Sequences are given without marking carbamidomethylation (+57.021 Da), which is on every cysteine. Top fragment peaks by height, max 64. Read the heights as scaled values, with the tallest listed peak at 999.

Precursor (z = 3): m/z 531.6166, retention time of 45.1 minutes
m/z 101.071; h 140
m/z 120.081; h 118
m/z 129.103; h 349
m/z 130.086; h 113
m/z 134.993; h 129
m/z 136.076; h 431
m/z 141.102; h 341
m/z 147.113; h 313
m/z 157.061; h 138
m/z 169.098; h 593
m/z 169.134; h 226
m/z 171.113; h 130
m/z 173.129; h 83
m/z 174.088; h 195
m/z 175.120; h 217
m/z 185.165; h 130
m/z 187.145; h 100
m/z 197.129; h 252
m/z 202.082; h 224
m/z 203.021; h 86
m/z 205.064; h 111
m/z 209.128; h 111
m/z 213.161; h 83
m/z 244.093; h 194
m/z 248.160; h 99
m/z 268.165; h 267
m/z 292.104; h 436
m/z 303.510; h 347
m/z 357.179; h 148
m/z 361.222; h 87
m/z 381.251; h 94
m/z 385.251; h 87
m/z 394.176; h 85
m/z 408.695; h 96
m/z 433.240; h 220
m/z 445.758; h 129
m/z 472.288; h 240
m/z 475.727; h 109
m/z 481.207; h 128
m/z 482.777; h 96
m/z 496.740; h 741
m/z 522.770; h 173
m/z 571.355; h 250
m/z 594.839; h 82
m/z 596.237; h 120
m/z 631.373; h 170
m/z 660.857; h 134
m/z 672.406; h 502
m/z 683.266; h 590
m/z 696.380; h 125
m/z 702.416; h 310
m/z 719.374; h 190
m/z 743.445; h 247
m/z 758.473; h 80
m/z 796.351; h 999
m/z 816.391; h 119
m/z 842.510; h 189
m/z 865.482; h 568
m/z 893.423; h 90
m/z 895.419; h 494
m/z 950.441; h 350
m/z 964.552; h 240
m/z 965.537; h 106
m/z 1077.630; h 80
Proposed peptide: NSADQLVYAADKAVK - 99%
Molecular formula: C69H113N19O24
Precursor error: +4.6 ppm
Share of listed intensity explained: 27%
Cleavages seen: 8 of 14
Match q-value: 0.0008
Measured neutral mass: 1591.828 Da
What each peak is: 101.07 (imm(Q)) | 129.10 (y1-H2O) | 130.09 (y1-NH3) | 136.08 (imm(Y)) | 147.11 (y1) | 174.09 (a2) | 202.08 (b2) | 357.18 (internal DQL) | 433.24 (y8 2+) | 482.78 (y9 2+) | 594.84 (y11-NH3 2+) | 631.37 (y6) | 660.86 (y12 2+) | 696.38 (y13 2+) | 702.42 (y7) | 865.48 (y8) | 964.55 (y9) | 1077.63 (y10)

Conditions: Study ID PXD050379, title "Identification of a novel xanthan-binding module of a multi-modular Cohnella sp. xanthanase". Sample from Cohnella sp. Conditions of this sample: strain: 56 VKM B-36720; genome: JAZDQE000000000; material: culture supernatant (secretome); extract: in-gel tryptic digest. The digesting enzyme was trypsin. Spectra were recorded on Q Exactive HF using HCD fragmentation.